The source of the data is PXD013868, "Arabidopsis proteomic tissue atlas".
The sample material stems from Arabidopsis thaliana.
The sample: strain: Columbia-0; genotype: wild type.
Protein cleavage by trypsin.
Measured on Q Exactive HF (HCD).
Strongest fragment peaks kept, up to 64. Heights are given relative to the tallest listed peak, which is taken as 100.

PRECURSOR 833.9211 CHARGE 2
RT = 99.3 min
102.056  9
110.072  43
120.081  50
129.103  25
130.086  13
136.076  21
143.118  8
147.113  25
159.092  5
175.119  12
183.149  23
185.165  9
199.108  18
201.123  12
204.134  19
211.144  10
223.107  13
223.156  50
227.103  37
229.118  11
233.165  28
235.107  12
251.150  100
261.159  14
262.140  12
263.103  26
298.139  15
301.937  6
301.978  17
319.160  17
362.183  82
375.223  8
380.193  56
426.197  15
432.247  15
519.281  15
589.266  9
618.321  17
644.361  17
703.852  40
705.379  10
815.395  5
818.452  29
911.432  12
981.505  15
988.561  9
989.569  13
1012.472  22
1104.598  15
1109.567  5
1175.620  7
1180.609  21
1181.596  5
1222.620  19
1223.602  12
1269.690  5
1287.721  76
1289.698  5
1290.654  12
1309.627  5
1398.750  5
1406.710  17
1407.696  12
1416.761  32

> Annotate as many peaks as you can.
ion	m/z
y1 +K	147.113
y2 +G	204.134
y3 +D	319.160
y4 +I	432.247
y5 +W	618.321
y7 +SI	818.452
y8 +Y	981.505
y9 +Q	1109.567
y10 +A	1180.609
y11 +E	1309.627
y12 +P	1406.710
y12++	703.852
b2 +LF	261.159
y1-H2O	129.103
y1-NH3	130.086
a2	233.165
internal PEA	298.139
internal PEAQ	426.197
internal PEAQY	589.266
E immonium	102.056
F immonium	120.081
Y immonium	136.076
W immonium	159.092

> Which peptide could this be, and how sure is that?
LFPEAQYSIWIDGK
Confidence in the match: 0.90
Probably mixed in: HLEPPLSIYLELDK, 2+, precursor 833.96. Ions: b2 251.150, y2 262.140, y3 375.223, b3 380.193, y11 1287.721, y12 1416.761